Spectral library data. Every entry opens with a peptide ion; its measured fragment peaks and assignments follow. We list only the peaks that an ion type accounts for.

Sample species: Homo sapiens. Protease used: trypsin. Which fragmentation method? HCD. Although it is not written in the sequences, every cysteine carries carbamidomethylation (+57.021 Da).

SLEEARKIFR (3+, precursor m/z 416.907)
    120.081 2 "imm. F"
    173.129 46 "a2"
    175.119 4 "y1"
    201.123 7 "b2"
    322.187 1 "y2"
    387.898 2 "y9+++"
    395.756 18 "y6++"
    435.271 1 "y3"
    460.277 14 "y7++"
    515.794 12 "y8-H2O++"
    524.799 100 "y8++"
    563.368 2 "y4"
    572.828 1 "y9-NH3++"
    581.340 12 "y9++"
Match confidence: 99%

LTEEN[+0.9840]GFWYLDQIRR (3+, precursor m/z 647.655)
    120.081 5 "imm. F"
    159.092 3 "imm. W"
    175.119 8 "y1"
    187.144 32 "a2"
    197.128 20 "b2-H2O"
    215.139 22 "b2"
    326.171 4 "b3-H2O"
    572.364 20 "y4"
    575.311 7 "y8++"
    677.358 100 "y10++"
    734.872 70 "y11++"
    799.390 54 "y12++"
    854.902 19 "y13-H2O++"
    863.911 97 "y13++"
    914.437 64 "y14++"
Match confidence: 99%